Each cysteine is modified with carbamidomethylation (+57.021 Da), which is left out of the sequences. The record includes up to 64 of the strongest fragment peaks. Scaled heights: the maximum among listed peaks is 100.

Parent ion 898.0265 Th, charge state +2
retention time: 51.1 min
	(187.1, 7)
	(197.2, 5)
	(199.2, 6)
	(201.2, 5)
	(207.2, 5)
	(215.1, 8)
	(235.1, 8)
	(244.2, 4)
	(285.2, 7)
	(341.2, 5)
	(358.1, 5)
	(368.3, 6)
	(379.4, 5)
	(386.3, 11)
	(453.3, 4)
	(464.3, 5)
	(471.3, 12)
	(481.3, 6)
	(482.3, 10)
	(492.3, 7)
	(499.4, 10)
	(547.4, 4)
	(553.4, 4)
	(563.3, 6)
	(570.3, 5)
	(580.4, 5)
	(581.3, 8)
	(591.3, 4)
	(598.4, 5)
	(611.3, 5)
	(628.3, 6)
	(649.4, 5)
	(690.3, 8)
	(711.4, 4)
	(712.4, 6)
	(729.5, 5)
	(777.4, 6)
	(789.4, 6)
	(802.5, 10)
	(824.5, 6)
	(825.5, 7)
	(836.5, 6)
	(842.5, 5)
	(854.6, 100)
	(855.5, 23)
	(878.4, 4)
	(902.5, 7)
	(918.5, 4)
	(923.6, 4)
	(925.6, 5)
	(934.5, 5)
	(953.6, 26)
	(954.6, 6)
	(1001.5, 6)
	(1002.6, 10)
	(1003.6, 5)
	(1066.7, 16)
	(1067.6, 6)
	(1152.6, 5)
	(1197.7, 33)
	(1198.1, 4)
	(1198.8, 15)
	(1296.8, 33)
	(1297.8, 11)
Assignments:
| m/z | ion |
|---|---|
| 187.1 | a(2) |
| 197.2 | b(2)-H2O |
| 215.1 | b(2) |
| 244.2 | a(3) |
| 368.3 | b(4)-H2O |
| 386.3 | b(4) |
| 471.3 | a(5) |
| 481.3 | b(5)-H2O |
| 482.3 | b(5)-NH3 |
| 499.4 | b(5) |
| 547.4 | y(5) |
| 570.3 | a(6) |
| 580.4 | b(6)-H2O |
| 581.3 | b(6)-NH3 |
| 598.4 | b(6) |
| 711.4 | b(7)-H2O |
| 712.4 | b(7)-NH3 |
| 729.5 | b(7) |
| 824.5 | b(8)-H2O |
| 825.5 | b(8)-NH3 |
| 836.5 | y(8)-H2O |
| 842.5 | b(8) |
| 854.6 | y(8) |
| 855.5 | y(8) iso1 |
| 923.6 | b(9)-H2O |
| 953.6 | y(9) |
| 954.6 | y(9) iso1 |
| 1066.7 | y(10) |
| 1067.6 | y(10) iso1 |
| 1197.7 | y(11) |
| 1296.8 | y(12) |
| 1297.8 | y(12) iso1 |
Possible identities:
1. TLGNIVMLVPPLAISEK (confidence 99%)
Theoretical neutral mass: 1794.0325 Da | Precursor error: +3.3 ppm | Cleavages seen: 8 of 16 | Source protein: Adenosylmethionine-8-amino-7-oxononanoate aminotransferase (bioA, A9A5K7) | Residues whose order the peaks leave open: T1-L2, G3-N4, P10-L12, A13-K17

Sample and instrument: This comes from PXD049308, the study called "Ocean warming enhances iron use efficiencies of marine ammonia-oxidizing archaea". The analysed material came from Nitrosopumilus maritimus SCM1. The sample: strain: SCM1; material: whole cells; medium: trace metal clean medium with 1 mM ammonia. Peptides were produced with trypsin as the protease. The data come from Orbitrap Fusion. Fragment masses are of low resolution, good to about 0.5 m/z.